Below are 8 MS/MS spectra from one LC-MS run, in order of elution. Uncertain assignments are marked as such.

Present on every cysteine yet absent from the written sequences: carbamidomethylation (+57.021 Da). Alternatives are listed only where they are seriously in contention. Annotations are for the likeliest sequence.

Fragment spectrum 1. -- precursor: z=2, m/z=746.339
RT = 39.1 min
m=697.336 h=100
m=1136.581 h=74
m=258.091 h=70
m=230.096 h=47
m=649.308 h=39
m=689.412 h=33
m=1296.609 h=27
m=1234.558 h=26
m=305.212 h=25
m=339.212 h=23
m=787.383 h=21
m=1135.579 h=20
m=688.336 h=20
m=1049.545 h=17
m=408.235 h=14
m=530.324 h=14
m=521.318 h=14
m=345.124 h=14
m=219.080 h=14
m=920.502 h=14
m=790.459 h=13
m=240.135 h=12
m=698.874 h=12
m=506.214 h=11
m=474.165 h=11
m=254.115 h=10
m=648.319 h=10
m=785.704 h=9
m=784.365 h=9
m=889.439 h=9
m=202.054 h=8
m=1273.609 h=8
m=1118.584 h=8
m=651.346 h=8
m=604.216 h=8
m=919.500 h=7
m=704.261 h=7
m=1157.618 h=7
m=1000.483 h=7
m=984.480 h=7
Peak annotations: 219.080 b(2), 305.212 y(3), 530.324 y(5), 697.336 y(6), 784.365 y(7), 984.480 y(9), 1273.609 y(12)
Peptide: AM[+15.9949]STTSISS[+79.9663]PQPGK[+4.0251] 45%; alternatively AM[+15.9949]STTSIS[+79.9663]SPQPGK[+4.0251] 15%
Observed mass: 1490.663 Da

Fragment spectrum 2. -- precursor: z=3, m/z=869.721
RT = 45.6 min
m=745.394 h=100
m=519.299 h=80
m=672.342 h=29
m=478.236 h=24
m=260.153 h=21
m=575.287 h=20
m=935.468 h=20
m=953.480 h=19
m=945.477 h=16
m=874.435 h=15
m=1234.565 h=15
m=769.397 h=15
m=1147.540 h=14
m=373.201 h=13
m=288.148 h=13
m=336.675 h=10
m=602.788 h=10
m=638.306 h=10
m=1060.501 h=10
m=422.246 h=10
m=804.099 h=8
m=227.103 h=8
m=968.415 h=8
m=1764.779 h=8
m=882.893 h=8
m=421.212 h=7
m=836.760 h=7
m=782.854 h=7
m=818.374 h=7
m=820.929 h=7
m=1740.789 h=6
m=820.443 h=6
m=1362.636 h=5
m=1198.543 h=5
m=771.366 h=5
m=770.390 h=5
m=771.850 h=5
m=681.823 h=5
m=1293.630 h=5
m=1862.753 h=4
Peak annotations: 227.103 int(EP), 260.153 y(5)++, 288.148 b(5)++, 336.675 b(6)++, 373.201 y(7)++, 421.212 b(3), 422.246 y(4), 478.236 b(4), 519.299 y(5), 575.287 b(5), 602.788 b(12)-H3PO4++, 638.306 b(13)-H3PO4++, 672.342 b(6), 745.394 y(7), 769.397 b(7), 782.854 b(16)-H3PO4++, 818.374 b(17)-H3PO4++, 874.435 y(8), 882.893 b(18)-H3PO4++, 935.468 b(9)-H3PO4, 945.477 y(9), 968.415 y(19)++, 1060.501 y(10), 1147.540 y(11), 1234.565 y(12), 1362.636 y(14), 1740.789 y(18)-H3PO4, 1764.779 b(18)-H3PO4, 1862.753 b(18)
Peptide: R[+6.0201]EEGPPPPS[+79.9663]PDGASSDAEPEPPSGR[+6.0201] 95%
Monoisotopic mass: 2606.1325 Da
Matched intensity: 87%
Cleavages seen: 14 of 24
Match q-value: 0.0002
Protein match: Structural maintenance of chromosomes protein 4 (SMC4, Q9NTJ3)
Observed mass: 2606.141 Da

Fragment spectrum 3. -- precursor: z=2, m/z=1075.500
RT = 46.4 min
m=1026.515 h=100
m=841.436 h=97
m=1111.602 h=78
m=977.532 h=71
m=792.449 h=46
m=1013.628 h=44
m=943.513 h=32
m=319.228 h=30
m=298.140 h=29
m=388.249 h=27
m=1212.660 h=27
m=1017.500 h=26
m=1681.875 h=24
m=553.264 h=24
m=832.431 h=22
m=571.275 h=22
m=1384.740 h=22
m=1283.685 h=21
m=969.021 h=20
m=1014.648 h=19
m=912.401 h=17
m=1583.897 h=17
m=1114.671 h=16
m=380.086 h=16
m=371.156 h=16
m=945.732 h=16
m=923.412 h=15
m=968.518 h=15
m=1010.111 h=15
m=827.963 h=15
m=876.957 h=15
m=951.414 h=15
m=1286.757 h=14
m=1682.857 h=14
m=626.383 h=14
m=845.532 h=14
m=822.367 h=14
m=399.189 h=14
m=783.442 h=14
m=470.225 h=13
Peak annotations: 298.140 int(PAE), 319.228 y(3), 371.156 b(4)-H3PO4, 380.086 b(3)-H2O, 388.249 y(4)-H3PO4, 399.189 int(ETAP), 470.225 int(PAETA), 571.275 int(PAETAT), 626.383 int(PAPVEK[+4.0251]), 792.449 y(16)-H3PO4++, 827.963 y(17)-H3PO4++, 832.431 y(16)-H2O++, 841.436 y(16)++, 845.532 y(8)-H3PO4, 876.957 y(17)++, 943.513 y(8), 1013.628 y(10)-H3PO4, 1026.515 precursor-H3PO4++, 1111.602 y(10), 1114.671 y(11)-H3PO4, 1212.660 y(11), 1283.685 y(12), 1286.757 y(13)-H3PO4, 1384.740 y(13), 1583.897 y(16)-H3PO4, 1681.875 y(16)
Peptide: S[+79.9663]ETAPAETATPAPVEK[+4.0251]S[+79.9663]PAK[+4.0251] 80%; alternatively SET[+79.9663]APAETATPAPVEK[+4.0251]S[+79.9663]PAK[+4.0251] 10%
Protein match: Histone H1.5 (H1-5, P16401)
Observed mass: 2148.985 Da

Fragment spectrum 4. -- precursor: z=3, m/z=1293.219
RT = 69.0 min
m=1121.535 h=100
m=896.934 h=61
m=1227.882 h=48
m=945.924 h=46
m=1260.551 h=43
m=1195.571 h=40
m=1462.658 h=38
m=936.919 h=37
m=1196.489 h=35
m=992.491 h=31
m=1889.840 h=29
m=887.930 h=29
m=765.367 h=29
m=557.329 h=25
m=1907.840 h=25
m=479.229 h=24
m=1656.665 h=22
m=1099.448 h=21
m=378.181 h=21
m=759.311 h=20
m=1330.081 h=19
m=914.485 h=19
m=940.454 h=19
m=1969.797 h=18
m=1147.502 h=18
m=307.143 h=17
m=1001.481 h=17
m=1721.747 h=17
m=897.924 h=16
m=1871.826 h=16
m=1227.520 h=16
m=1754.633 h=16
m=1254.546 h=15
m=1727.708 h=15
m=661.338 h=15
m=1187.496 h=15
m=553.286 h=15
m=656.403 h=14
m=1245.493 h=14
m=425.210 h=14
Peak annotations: 425.210 y(3), 553.286 b(4), 557.329 y(4), 656.403 y(5), 765.367 b(6), 896.934 y(16)-H3PO4++, 914.485 y(7), 936.919 y(16)-H2O++, 945.924 y(16)++, 992.491 b(8), 1121.535 b(9), 1260.551 precursor-H3PO4+++, 1330.081 y(24)-H3PO4++, 1462.658 b(12), 1721.747 b(15), 1889.840 b(17)-H3PO4, 1969.797 b(17)-H2O
Peptide: FR[+6.0201]ENPDQVEPEDGSDVS[+79.9663]PGPNS[+79.9663]EDSIEEVK[+4.0251]EDR[+6.0201] 40%; alternatively FR[+6.0201]ENPDQVEPEDGSDVS[+79.9663]PGPNSEDS[+79.9663]IEEVK[+4.0251]EDR[+6.0201] 35%; alternatively FR[+6.0201]ENPDQVEPEDGS[+79.9663]DVSPGPNS[+79.9663]EDSIEEVK[+4.0251]EDR[+6.0201] 5%; alternatively FR[+6.0201]ENPDQVEPEDGS[+79.9663]DVSPGPNSEDS[+79.9663]IEEVK[+4.0251]EDR[+6.0201] 5%
Protein match: Isoform 3 of Ligand-dependent corepressor (LCOR, Q96JN0-3)
Observed mass: 3876.635 Da

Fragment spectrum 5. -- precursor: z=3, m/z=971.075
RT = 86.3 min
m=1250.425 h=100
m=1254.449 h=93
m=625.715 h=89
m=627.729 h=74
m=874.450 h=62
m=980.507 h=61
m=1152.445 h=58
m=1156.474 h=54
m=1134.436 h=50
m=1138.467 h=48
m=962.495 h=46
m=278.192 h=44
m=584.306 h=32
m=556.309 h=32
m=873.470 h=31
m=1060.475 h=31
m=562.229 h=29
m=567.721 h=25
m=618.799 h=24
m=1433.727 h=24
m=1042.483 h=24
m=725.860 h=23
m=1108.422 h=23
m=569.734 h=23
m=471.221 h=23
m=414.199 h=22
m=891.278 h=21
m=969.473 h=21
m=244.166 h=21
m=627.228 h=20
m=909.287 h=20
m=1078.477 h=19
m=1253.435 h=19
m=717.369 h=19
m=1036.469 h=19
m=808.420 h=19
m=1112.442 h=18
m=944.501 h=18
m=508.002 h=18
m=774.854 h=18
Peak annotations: 244.166 y(2), 414.199 int(PTSQ), 471.221 int(PTSQG), 562.229 b(5)-H2O, 584.306 int(PTSQGI), 625.715 y(10)++, 808.420 b(9)-H3PO4, 980.507 b(11)-H3PO4, 1060.475 b(11)-H2O, 1078.477 b(11), 1152.445 y(10)-H3PO4, 1250.425 y(10)
Peptide: TLS[+79.9663]PTPASATAPTSQGIPTSDEES[+79.9663]T[+79.9663]PK 25%; alternatively TLS[+79.9663]PTPASATAPTSQGIPTS[+79.9663]DEES[+79.9663]TPK 15%; alternatively TLS[+79.9663]PTPASATAPTSQGIPT[+79.9663]SDEEST[+79.9663]PK 5%; alternatively TLS[+79.9663]PTPASATAPTSQGIPT[+79.9663]SDEES[+79.9663]TPK 5%
Observed mass: 2910.203 Da

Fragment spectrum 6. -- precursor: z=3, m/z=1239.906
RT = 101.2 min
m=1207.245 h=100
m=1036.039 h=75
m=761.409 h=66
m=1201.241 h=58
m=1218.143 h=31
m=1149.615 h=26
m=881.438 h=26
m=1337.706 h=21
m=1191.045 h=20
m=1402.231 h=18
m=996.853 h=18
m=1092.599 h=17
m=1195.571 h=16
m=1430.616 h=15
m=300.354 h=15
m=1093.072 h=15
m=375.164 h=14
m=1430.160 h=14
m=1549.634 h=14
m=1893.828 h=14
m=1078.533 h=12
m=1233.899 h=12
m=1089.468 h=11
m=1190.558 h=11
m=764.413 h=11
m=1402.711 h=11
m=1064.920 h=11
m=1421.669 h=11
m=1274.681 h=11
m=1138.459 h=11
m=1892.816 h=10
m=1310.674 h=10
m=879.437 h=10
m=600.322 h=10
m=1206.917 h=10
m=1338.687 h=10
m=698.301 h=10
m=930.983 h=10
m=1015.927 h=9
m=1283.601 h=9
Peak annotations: 761.409 y(7), 881.438 y(15)++, 930.983 y(16)++, 1036.039 y(18)++, 1092.599 y(19)++, 1149.615 y(20)++, 1207.245 precursor-H3PO4+++, 1218.143 y(21)++, 1233.899 precursor-H2O+++, 1274.681 y(22)++, 1283.601 y(11), 1337.706 y(24)-H3PO4++, 1402.231 y(25)-H3PO4++, 1430.160 b(25)-H3PO4++, 1549.634 b(14)-H3PO4
Peptide: EEEEDGQEGS[+79.9663]IHNLPLVTSQR[+6.0201]PFYDGPMPTPR[+6.0201] 90%
Monoisotopic mass: 3716.6857 Da
Matched intensity: 56%
Cleavages seen: 9 of 31
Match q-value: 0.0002
Protein match: WD repeat and HMG-box DNA-binding protein 1 (WDHD1, O75717)
Observed mass: 3716.696 Da

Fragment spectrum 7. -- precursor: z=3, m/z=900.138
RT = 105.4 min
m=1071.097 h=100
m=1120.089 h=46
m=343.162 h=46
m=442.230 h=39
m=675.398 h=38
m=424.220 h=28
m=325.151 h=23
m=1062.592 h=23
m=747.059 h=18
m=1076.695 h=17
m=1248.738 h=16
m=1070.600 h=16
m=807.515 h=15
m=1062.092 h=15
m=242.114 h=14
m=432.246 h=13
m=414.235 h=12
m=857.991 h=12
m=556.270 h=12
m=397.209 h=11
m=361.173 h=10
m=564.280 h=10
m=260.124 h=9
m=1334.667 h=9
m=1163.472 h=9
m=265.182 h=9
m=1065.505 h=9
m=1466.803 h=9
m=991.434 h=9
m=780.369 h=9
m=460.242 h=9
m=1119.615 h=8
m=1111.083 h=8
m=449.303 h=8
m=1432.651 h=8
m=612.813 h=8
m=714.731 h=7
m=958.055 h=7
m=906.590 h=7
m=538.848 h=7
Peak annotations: 242.114 b(3)-H2O, 260.124 b(3), 265.182 y(2), 343.162 b(4)-H2O, 361.173 b(4), 432.246 a(5), 442.230 b(5)-H2O, 449.303 y(4), 460.242 b(5), 538.848 y(10)++, 564.280 int(PESIH), 675.398 y(6), 807.515 y(7), 857.991 y(16)-H3PO4++, 906.590 y(8), 958.055 y(18)-H3PO4++, 1071.097 y(20)-H3PO4++, 1076.695 y(10), 1111.083 y(20)-H2O++, 1120.089 y(20)++, 1248.738 y(12), 1432.651 b(13)-H2O
Peptide: TGTTVPESIHS[+79.9663]FIGDGLVK[+4.0251]PEALNK[+4.0251] 95%
Monoisotopic mass: 2697.3866 Da
Matched intensity: 66%
Cleavages seen: 10 of 24
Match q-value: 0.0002
Protein match: Serine/threonine-protein kinase mTOR (MTOR, P42345)
Observed mass: 2697.392 Da

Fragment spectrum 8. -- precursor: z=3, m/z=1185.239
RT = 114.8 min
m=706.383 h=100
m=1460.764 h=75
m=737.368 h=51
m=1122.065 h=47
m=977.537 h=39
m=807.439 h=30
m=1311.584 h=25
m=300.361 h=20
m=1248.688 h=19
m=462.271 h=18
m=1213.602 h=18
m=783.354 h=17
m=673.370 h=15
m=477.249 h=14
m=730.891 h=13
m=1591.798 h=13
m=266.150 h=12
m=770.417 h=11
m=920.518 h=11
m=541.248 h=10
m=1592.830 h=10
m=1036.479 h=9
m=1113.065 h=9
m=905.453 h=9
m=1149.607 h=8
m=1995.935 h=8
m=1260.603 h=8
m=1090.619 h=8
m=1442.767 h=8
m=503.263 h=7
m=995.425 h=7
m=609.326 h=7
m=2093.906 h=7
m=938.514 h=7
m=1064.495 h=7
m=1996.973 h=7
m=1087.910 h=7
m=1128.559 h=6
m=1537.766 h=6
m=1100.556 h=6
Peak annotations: 266.150 int(PPA), 462.271 int(PPAPV), 477.249 b(6)-CH4SO, 541.248 b(6), 609.326 y(5), 673.370 b(8)-CH4SO, 706.383 y(6), 730.891 y(14)++, 737.368 b(8), 770.417 b(9)-CH4SO, 807.439 y(7), 905.453 b(10), 920.518 y(8), 977.537 y(9), 1090.619 y(10), 1113.065 y(22)-H2O++, 1122.065 y(22)++, 1213.602 b(14)-H3PO4, 1248.688 y(12), 1311.584 b(14), 1442.767 y(14)-H2O, 1460.764 y(14), 1591.798 y(15), 1995.935 b(22)-H3PO4, 2093.906 b(22)
Peptide: GAM[+15.9949]PPAPVPAGT[+79.9663]PAPPGPATMMPDGTLGLTPPTTER[+6.0201] 90%
Monoisotopic mass: 3552.6799 Da
Matched intensity: 81%
Cleavages seen: 13 of 35
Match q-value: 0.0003
Protein match: Non-POU domain-containing octamer-binding protein (NONO, Q15233)
Observed mass: 3552.695 Da

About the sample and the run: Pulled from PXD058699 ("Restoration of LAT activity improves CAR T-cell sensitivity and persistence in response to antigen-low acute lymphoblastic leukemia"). The sample comes from Homo sapiens. Experimental condition: strain: Jurkat (CD22BBz CAR clone) co-incubated with NALM6; material: cells; time: 15 min co-incubation; extract: phosphopeptides (TiO2 and Fe-NTA enrichment); fraction: high pH fraction 6. Protease used: trypsin. The instrument in this experiment was Q Exactive HF-X; ions were fragmented by HCD.